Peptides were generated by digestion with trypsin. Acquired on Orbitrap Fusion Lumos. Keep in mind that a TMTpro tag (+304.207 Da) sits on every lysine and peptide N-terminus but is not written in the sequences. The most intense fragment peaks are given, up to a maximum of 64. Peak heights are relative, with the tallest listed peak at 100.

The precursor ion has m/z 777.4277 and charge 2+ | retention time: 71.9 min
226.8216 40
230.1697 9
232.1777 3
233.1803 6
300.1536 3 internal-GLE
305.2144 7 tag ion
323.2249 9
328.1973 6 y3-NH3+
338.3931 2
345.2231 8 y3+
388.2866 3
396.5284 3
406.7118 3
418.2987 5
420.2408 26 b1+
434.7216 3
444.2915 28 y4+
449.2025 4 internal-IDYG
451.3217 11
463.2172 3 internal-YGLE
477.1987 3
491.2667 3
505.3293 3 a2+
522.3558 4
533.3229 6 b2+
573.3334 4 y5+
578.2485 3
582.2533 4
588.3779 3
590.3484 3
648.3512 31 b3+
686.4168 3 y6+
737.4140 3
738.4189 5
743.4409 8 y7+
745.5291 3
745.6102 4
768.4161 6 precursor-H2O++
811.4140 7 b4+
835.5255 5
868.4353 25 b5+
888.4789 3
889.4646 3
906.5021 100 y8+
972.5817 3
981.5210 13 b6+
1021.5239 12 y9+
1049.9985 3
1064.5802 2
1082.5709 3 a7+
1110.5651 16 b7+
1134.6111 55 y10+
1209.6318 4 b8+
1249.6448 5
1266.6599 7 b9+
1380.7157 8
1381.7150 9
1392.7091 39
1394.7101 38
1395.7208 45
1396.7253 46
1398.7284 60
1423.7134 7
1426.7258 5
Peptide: DIDYGLEVGIR
P(correct): 99%
Formula: C63[13C]7H113N15[15N]2O22
Mass error: -0.8 ppm
Bond coverage: 9 of 10
Taxon: Bdellovibrio bacteriovorus
Peptide ends: one end was not made by the enzyme
Residues the ladder does not order: I10-R11